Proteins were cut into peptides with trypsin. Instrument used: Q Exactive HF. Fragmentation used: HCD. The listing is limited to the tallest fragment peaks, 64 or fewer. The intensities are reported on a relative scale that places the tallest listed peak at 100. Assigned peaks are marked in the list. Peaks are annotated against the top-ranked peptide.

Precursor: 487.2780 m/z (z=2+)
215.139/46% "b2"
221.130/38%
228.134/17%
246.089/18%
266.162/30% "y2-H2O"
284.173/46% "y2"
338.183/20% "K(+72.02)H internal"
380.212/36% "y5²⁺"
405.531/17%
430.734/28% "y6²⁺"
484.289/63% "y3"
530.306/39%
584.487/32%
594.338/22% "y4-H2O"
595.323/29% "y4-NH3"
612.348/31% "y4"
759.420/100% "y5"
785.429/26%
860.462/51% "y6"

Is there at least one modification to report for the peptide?
Yes - lactylation on K5.

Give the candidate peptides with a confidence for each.
1. LTFQK(+72.02)HK (90%)

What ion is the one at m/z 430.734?
That's y6²⁺ at m/z 430.734, in other words the last 6 residues (TFQKHK), charge 2+.

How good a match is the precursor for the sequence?
Expected m/z 487.2769; deviation +2.2 ppm.